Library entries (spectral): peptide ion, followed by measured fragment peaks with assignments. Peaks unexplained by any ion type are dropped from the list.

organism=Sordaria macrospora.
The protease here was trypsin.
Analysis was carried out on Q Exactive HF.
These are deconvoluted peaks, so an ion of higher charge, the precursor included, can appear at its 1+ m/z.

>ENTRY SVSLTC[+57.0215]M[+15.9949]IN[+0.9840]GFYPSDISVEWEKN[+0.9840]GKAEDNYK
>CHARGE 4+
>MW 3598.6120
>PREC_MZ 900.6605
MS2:
[256.130, 26] b3-H2O
[274.141, 26] b3
[300.119, 42] internal PSD
[308.074, 14] internal C[+57.0215]M[+15.9949]
[320.123, 14] internal N[+0.9840]GF
[369.214, 18] b4-H2O
[409.121, 19] internal TC[+57.0215]M[+15.9949]
[413.202, 18] internal PSDI
[424.220, 39] y3
[522.203, 13] internal LTC[+57.0215]M[+15.9949]
[539.248, 22] y4
[668.293, 14] y5
[739.324, 29] y6
[741.850, 12] y12++
[777.330, 17] b7-H2O
[795.340, 20] b7
[855.900, 22] y14++
[890.415, 34] b8-H2O
[908.419, 17] b8
[924.443, 118] y8
[1013.474, 32] y17++
[1021.461, 20] y9-H2O
[1023.443, 16] b9
[1039.468, 108] y9
[1062.470, 32] b10-H2O
[1080.470, 40] b10
[1167.562, 36] y10
[1209.522, 32] b11-H2O
[1227.539, 42] b11
[1296.599, 24] y11
[1346.602, 72] y23++
[1403.158, 14] y24++
[1482.685, 30] y12
[1611.726, 60] y13
[1797.833, 106] y15
[1910.913, 66] y16
[2112.971, 140] y18
[2192.013, 144] y19-H2O
[2210.021, 999] y19
[2373.087, 177] y20
[2520.146, 31] y21
[2577.167, 52] y22
[2674.180, 29] y23-H2O
[2805.271, 20] y24
Match confidence: very high